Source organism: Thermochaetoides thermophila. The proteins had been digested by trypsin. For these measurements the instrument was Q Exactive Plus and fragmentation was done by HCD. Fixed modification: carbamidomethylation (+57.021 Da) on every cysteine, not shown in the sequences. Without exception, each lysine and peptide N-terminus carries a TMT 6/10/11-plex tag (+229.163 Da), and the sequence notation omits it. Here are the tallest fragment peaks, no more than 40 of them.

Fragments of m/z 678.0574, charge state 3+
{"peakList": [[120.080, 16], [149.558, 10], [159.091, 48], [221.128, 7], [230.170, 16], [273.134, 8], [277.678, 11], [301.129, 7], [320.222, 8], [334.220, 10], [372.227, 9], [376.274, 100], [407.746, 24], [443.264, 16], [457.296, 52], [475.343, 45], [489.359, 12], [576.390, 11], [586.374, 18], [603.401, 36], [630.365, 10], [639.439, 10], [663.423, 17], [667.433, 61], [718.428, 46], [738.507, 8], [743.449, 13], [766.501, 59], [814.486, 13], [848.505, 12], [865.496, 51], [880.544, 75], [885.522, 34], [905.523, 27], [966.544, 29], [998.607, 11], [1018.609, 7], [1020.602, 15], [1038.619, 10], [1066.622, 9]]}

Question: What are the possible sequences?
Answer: INPLVNWTFDQVK, almost certain

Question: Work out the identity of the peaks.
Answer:
- imm. F, 120.080
- imm. W, 159.091
- cleaved tag, 230.170
- internal NW-CO, 273.134
- internal NW, 301.129
- y1+, 376.274
- b2+, 457.296
- y2+, 475.343
- y3-NH3+, 586.374
- y3+, 603.401
- a4+, 639.439
- b4+, 667.433
- y4+, 718.428
- a5+, 738.507
- b5+, 766.501
- y5+, 865.496
- b6+, 880.544
- y6+, 966.544
- b7+, 1066.622

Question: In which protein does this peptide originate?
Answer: phosphoadenylyl-sulfate reductase (thioredoxin) (CTHT_0012230, G0S138, Chaetomium thermophilum), residues 212 to 224.

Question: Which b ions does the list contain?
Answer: b2, b4, b5, b6 and b7.

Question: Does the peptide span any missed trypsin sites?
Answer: The peptide contains none.

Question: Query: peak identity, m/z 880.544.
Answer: m/z 880.544 is assigned as b6+, that is, the first 6 residues (INPLVN), charge 1+.